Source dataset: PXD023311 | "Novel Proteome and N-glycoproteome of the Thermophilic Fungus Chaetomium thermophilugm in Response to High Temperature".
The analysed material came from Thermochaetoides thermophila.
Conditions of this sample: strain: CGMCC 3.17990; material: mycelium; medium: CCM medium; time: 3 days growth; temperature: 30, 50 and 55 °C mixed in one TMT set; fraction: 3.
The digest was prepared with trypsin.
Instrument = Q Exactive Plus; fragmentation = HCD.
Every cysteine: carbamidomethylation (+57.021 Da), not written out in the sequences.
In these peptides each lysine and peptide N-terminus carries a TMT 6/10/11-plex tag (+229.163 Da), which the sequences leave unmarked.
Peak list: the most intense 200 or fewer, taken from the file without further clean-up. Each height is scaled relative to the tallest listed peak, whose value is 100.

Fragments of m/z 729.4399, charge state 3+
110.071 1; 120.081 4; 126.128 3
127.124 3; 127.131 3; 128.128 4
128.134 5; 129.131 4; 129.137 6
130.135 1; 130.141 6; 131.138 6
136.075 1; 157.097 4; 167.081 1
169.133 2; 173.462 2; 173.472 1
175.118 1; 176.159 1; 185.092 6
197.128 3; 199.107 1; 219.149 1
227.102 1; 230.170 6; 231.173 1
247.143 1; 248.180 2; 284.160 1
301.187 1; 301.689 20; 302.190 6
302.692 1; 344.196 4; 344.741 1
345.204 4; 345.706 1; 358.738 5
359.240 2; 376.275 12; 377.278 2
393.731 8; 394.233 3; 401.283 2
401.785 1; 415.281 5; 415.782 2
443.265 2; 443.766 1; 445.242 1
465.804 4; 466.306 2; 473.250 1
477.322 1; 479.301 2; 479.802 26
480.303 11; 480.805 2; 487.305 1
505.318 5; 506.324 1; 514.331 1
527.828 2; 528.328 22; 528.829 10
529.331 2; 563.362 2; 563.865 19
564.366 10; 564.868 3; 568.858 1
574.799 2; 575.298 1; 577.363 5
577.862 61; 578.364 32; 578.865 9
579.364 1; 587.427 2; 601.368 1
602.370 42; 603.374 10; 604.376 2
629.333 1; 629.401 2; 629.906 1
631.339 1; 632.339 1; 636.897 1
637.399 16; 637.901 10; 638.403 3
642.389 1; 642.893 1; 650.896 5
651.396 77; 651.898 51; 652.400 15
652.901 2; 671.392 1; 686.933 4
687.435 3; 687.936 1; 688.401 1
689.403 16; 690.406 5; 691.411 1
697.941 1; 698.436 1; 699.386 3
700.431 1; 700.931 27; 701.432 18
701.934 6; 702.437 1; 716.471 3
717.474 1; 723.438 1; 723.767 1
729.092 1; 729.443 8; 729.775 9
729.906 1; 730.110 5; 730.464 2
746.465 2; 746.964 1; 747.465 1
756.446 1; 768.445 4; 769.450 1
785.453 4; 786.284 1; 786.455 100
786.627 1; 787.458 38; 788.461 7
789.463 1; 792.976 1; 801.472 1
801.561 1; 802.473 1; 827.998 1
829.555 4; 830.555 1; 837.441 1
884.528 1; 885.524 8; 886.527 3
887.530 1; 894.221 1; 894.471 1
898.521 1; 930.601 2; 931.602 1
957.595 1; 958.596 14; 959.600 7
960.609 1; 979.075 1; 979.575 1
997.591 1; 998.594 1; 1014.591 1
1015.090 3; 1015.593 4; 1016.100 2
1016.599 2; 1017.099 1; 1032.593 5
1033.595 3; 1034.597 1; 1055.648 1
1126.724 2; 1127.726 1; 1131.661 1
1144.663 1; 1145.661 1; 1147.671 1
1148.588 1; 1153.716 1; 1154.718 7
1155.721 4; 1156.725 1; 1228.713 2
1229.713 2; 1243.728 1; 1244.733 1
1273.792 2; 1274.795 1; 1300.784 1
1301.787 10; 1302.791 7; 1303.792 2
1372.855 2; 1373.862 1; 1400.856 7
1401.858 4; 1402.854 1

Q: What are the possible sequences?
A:
1. KEIEPVFVPSPEK, probability 0.99

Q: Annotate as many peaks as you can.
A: y5 786.46 | b7^2+ 651.40 | b6^2+ 577.86 | b7^2+ isotope 651.90 | y3 602.37 | y5 isotope 787.46 | b6^2+ isotope 578.36 | b8^2+ 700.93 | b4^2+ 479.80 | b5^2+ 528.33 | y3^2+ 301.69 | b8^2+ isotope 701.43 | y4 689.40 | b7^2+ 2nd isotope 652.40 | b4 958.60 | y1 376.28 | b4^2+ isotope 480.30 | y3 isotope 603.37 | b5^2+ isotope 528.83 | b7 1301.79 | b6^2+ 2nd isotope 578.87 | precursor^3+ isotope 729.78 | y6 885.52 | y5^2+ 393.73 | precursor^3+ 729.44 | y5 2nd isotope 788.46 | b6 1154.72 | b4 isotope 959.60 | b7 isotope 1302.79 | b8 1400.86 | intact tag 230.17 | b8^2+ 2nd isotope 701.93 | internal-PS 185.09 | tag reporter 129.14 | tag reporter 130.14 | y3^2+ isotope 302.19 | tag reporter 131.14 | y7 1032.59 | precursor^3+ 2nd isotope 730.11 | tag reporter 128.13 | b3^2+ 415.28 | b2^2+ 358.74 | y4 isotope 690.41 | y2 505.32 | tag reporter 129.13 | b8 isotope 1401.86 | y4^2+ 345.20 | tag reporter 128.13 | b6 isotope 1155.72 | internal-PVF 344.20 | internal-PS-CO 157.10 | immonium F 120.08 | y5-H2O 768.45 | b3 829.56 | y6 isotope 886.53 | tag reporter 127.13 | tag reporter 127.12 | tag reporter 126.13 | y5^2+ isotope 394.23 | y7 isotope 1033.60 | b2 716.47 | internal-PV 197.13 | a7 1273.79 | y9 1228.71 | y6^2+ 443.27 | b5^2+ 2nd isotope 529.33 | b7^2+ 3rd isotope 652.90 | y9 isotope 1229.71 | b7 2nd isotope 1303.79 | a6 1126.72 | a4 930.60 | b4^2+ 2nd isotope 480.81 | a8 1372.86 | y3 2nd isotope 604.38 | y1 isotope 377.28 | b1 587.43 | b3^2+ isotope 415.78 | internal-PV-CO 169.13 | b2^2+ isotope 359.24 | internal-VF-CO 219.15 | a7 isotope 1274.80 | b3 isotope 830.56 | b8 2nd isotope 1402.85 | y3^2+ 2nd isotope 302.69 | a6 isotope 1127.73 | b8^2+ 3rd isotope 702.44 | y2 isotope 506.32 | b4 2nd isotope 960.61 | y5-H2O isotope 769.45 | internal-EP 227.10 | b5 1055.65 | b6^2+ 3rd isotope 579.36 | b6 2nd isotope 1156.73 | y4-H2O 671.39 | a4 isotope 931.60 | y4^2+ isotope 345.71 | y4 2nd isotope 691.41 | b6-H2O^2+ 568.86 | internal-EP-CO 199.11 | y7 2nd isotope 1034.60 | b7-H2O^2+ 642.39 | precursor-H2O^3+ isotope 723.77 | a8 isotope 1373.86 | precursor-H2O^3+ 723.44 | b10^2+ 792.98 | y5 3rd isotope 789.46 | y6^2+ isotope 443.77 | a3 801.56 | b2 isotope 717.47 | y6 2nd isotope 887.53 | b7-H2O^2+ isotope 642.89 | y8 1131.66 | internal-VF 247.14 | tag reporter 130.14 | internal-VPS 284.16 | y2-H2O 487.31 | internal-PS-H2O 167.08 | intact tag isotope 231.17